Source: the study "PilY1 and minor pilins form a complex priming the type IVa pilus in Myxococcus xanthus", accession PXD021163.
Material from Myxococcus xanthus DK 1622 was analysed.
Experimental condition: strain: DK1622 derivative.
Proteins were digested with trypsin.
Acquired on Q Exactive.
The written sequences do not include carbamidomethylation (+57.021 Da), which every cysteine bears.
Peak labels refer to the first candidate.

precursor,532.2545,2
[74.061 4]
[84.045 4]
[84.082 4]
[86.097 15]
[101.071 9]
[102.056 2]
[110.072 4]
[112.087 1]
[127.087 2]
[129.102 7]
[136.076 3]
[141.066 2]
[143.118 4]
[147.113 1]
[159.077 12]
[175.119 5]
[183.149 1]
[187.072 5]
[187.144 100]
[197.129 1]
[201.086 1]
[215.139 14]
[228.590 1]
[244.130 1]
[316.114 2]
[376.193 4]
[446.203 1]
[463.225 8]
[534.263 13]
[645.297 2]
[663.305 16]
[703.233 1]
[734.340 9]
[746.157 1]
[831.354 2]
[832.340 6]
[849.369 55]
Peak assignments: y(1) 175.119, y(4) 376.193, y(5) 463.225, y(6) 534.263, y(7) 663.305, y(8) 734.340, y(9) 849.369, b(2) 215.139, y(5)-NH3 446.203, y(7)-H2O 645.297, y(9)-H2O 831.354, y(9)-NH3 832.340, b(2)-H2O 197.129, a(1) 74.061, a(2) 187.144, internal AS-H2O 141.066, internal AS 159.077, internal DA 187.072, internal AE 201.086, internal DAE 316.114, immonium E-H2O 84.045, immonium L/I 86.097, immonium E 102.056, immonium R-NH3 112.087
Best match: TLDAEASGGSR
Match confidence: very high, 99%
Formula: C41H70N14O19
Calculated monoisotopic mass: 1062.4942 Da
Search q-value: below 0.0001
From protein: Lipoprotein (MXAN_0022, Q1DGB8)
Protein's organism: Myxococcus xanthus
Observed mass: 1062.494 Da
Residues whose order the peaks leave open: T1-L2, G8-S10